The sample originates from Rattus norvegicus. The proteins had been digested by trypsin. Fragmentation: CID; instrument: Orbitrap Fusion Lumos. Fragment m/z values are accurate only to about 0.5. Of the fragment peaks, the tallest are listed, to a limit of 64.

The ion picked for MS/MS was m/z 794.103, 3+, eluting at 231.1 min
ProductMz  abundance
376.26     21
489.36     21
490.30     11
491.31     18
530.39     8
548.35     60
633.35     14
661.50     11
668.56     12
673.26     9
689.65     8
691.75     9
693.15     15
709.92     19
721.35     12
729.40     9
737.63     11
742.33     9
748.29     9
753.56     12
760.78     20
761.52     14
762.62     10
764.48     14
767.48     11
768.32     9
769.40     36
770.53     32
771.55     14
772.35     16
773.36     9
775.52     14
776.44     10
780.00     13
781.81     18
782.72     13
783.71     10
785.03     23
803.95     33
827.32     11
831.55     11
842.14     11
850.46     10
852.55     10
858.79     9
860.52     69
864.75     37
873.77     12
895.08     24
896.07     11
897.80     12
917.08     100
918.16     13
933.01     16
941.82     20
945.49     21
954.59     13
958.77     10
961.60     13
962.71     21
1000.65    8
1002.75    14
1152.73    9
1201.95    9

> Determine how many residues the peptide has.
The peptide has 19 residues.

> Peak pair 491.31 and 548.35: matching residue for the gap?
The match is glycine (G): gap 57.04, residue mass 57.02.

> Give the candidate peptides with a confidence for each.
(+229.16)-FVGGSGQVSEQIMGLLGDK(+229.16), 99%

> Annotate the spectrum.
376.26 (y1), 491.31 (y2), 548.35 (y3), 661.50 (y4), 709.92 (b12(2+)), 775.52 (b13(2+)), 803.95 (b14(2+)), 831.55 (y6), 852.55 (y14(2+)), 860.52 (b15(2+)), 917.08 (b16(2+)), 945.49 (b17(2+) or y7-NH3), 961.60 (b8), 962.71 (y7), 1002.75 (y18(2+))

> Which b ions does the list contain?
b8, b12, b13, b14, b15 and b16.

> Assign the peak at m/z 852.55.
m/z: 852.55 | Ion: y14(2+) | Description: the last 14 residues (GQVSEQIMGLLGDK), charge 2+

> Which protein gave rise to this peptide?
Amine oxidase [flavin-containing] A (Maoa, P21396), residues 219 to 237.

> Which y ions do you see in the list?
y1, y2, y3, y4, y6, y7, y14 and y18.